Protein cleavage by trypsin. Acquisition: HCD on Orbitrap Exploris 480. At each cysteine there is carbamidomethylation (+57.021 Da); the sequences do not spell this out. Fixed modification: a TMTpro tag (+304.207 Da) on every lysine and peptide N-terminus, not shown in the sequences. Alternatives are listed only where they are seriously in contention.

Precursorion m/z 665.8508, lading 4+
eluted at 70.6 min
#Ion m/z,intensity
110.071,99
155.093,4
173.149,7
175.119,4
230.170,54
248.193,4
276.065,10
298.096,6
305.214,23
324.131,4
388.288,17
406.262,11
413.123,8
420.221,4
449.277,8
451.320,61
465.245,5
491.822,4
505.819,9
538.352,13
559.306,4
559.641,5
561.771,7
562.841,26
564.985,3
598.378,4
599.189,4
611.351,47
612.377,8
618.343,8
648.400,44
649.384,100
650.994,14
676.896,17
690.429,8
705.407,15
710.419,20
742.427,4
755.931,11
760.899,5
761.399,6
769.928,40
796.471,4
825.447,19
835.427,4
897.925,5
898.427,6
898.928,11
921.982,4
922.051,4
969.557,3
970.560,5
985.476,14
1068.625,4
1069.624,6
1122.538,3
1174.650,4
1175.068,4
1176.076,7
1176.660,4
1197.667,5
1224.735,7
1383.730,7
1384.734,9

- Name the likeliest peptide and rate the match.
  CKLNVEGEHCDVCK
Chance of being right: 99%
Other possibilities: none found

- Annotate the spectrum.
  [(110.071, "imm(H)"), (276.065, "CD internal"), (298.096, "HC internal"), (305.214, "intact tag"), (324.131, "GEH internal"), (413.123, "HCD internal"), (449.277, "b2^2+"), (451.320, "y1"), (465.245, "b1"), (505.819, "b3^2+"), (559.306, "b9^3+"), (559.641, "b9^3+ iso1"), (561.771, "y6^2+"), (562.841, "b4^2+"), (611.351, "y2"), (612.377, "b5^2+"), (650.994, "b11^3+"), (676.896, "b6^2+"), (705.407, "b7^2+"), (710.419, "y3"), (769.928, "b8^2+"), (825.447, "y4"), (985.476, "y5"), (1122.538, "y6")]

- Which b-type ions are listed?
  b1, b2, b3, b4, b5, b6, b7, b8, b9 and b11.

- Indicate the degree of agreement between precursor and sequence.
  Referenced to the computed m/z of 665.8498, the error is +1.5 ppm.

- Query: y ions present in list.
  y1, y2, y3, y4, y5 and y6.

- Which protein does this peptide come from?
  Laminin subunit beta-1 (LAMB1, P07942), residues 428 to 441.